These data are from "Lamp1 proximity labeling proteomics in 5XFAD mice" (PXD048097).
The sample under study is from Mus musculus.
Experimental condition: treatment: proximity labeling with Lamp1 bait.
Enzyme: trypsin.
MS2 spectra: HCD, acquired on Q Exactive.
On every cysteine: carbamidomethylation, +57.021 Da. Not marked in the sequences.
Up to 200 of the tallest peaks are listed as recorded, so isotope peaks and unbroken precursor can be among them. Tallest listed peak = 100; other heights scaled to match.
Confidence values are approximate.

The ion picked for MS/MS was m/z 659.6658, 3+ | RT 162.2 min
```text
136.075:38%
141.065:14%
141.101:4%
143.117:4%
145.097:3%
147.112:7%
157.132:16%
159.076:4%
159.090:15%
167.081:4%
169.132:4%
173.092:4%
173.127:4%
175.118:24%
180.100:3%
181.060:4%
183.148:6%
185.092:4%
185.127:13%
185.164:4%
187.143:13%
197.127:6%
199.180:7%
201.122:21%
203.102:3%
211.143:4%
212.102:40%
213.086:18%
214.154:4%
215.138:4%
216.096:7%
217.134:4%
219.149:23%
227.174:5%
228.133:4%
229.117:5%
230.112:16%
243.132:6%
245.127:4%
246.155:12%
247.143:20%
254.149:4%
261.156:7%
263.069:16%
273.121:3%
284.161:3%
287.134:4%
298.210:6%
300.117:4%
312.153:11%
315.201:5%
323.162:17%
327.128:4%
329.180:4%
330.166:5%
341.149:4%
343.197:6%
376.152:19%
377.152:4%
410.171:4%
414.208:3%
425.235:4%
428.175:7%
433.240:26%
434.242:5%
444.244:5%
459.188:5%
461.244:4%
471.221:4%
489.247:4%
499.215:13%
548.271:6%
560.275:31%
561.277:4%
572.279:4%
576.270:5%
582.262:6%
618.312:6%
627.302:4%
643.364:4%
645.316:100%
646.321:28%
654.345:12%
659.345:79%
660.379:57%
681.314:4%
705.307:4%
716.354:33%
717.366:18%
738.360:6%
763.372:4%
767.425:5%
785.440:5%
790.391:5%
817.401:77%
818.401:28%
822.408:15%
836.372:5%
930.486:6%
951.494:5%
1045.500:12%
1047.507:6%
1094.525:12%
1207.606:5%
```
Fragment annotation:
m/z 147.112: y1
m/z 433.240: y4
m/z 548.271: y5
m/z 645.316: y6
m/z 323.162: y6 2+
m/z 716.354: y7
m/z 817.401: y8
m/z 930.486: y9
m/z 1045.500: y10
m/z 159.076: b2
m/z 230.112: b3
m/z 343.197: b4
m/z 785.440: b8
m/z 1047.507: b10
m/z 201.122: y2-NH3
m/z 329.180: y3-NH3
m/z 627.302: y6-H2O
m/z 141.065: b2-H2O
m/z 212.102: b3-H2O
m/z 654.345: b7-H2O
m/z 767.425: b8-H2O
m/z 315.201: a4
m/z 145.097: int. TA-CO
m/z 157.132: int. AL-CO
m/z 173.092: int. TA
m/z 185.092: int. PD-CO
m/z 185.127: int. AL
m/z 187.143: int. IT-CO
m/z 197.127: int. IT-H2O
m/z 199.180: int. LI-CO
m/z 213.086: int. PD
m/z 215.138: int. IT
m/z 216.096: int. SQ
m/z 227.174: int. LI
m/z 229.117: int. DI
m/z 243.132: int. LE
m/z 263.069: int. M[Oxidation]D
m/z 287.134: int. SQA
m/z 300.117: int. PDS
m/z 312.153: int. LES-H2O
m/z 330.166: int. LES
m/z 376.152: int. IM[Oxidation]D
m/z 428.175: int. PDSQ
m/z 461.244: int. SLIM[Oxidation]
m/z 499.215: int. PDSQA
m/z 377.152: int. IM[Oxidation]D 13C
m/z 434.242: y4 13C
m/z 646.321: y6 13C
m/z 818.401: y8 13C
Best hit: GTALESLIM[Oxidation]DITAPDSQAK, probability 99%
Modifications: oxidation on M9 | Molecular formula: C83H141N21O32S | Error: -0.8 ppm | Explained intensity: 56% | Protein's organism: Mus musculus | Order taken from the database: G1-T2, E5-I8, S16-A18